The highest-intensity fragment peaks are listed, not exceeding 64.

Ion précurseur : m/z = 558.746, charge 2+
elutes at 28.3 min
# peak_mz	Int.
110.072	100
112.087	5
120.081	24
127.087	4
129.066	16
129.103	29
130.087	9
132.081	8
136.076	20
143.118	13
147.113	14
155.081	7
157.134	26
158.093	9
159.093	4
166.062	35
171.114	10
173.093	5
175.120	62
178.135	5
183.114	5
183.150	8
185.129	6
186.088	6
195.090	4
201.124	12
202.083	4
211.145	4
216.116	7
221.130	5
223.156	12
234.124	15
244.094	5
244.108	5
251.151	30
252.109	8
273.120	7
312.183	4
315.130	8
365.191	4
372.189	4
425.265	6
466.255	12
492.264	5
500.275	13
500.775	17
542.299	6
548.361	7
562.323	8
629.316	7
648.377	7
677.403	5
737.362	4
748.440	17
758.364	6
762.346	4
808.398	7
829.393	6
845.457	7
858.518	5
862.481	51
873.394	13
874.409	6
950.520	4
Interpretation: GWDEYPHGR
Probability: 0.98
Modifications: none; Chemical formula: C50H65N15O15; Theoretical neutral mass: 1115.4785 Da; Backbone bonds with an ion: 5 of 8; Termini: one end was not made by the enzyme
Labelled peaks: 110.072 [H immonium] | 112.087 [R-NH3 immonium] | 136.076 [Y immonium] | 158.093 [y_1-NH3] | 159.093 [W immonium] | 175.120 [y_1] | 216.116 [a_2] | 244.108 [b_2] | 466.255 [y_4] | 629.316 [y_5] | 758.364 [y_6] | 873.394 [y_7]

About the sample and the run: Protein digestion was performed with trypsin. Fragmentation was done with HCD.